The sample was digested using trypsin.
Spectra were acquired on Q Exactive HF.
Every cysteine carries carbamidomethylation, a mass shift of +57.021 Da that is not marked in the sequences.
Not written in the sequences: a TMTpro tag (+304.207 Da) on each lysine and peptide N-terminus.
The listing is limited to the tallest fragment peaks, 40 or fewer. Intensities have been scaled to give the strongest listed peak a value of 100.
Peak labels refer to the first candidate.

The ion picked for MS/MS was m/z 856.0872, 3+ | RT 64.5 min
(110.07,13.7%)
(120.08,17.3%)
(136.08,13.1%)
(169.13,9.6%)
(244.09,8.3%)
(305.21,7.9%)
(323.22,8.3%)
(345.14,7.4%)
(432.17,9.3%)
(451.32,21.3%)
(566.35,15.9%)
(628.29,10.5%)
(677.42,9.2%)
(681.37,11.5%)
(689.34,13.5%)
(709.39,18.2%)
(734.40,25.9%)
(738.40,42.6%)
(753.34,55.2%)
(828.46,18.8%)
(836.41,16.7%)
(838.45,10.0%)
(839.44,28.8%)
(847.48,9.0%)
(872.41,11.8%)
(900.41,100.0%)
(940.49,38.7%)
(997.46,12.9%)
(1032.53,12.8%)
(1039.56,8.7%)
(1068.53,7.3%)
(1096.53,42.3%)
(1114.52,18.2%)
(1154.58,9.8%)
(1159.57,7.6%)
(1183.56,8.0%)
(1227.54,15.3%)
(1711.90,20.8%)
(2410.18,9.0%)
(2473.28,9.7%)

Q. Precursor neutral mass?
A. Take the m/z, subtract 1.00728, multiply what remains by 3, and you get 2565.240 Da.

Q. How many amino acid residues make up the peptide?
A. Residue count: 18.

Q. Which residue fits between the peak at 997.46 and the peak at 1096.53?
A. With a residue mass of 99.07, valine (V) matches the gap of 99.07.

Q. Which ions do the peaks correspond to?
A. 120.08: F immonium, 244.09: QD internal, 305.21: tag ion, 345.14: TQD internal, 432.17: STQD internal, 451.32: y1, 566.35: y2, 628.29: PVSTQD internal, 681.37: y3, 689.34: b4-CH4SO, 738.40: y4, 753.34: b4, 836.41: b5-CH4SO, 839.44: y5, 872.41: a5, 900.41: b5, 940.49: y6, 997.46: b6, 1032.53: b7-CH4SO, 1039.56: y7, 1068.53: a7, 1096.53: b7, 1154.58: y8, 1183.56: b8

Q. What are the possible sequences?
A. {"DM[Oxidation]ADFPVSTQDVTTGDDK": "high, 99%"}

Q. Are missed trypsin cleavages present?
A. No, none.

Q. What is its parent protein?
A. Similar to RalBP1 associated Eps domain containing protein 2 (RalBP1-interacting protein 2) (Predicted) (Reps2, A6K2P2), residues 397 to 414.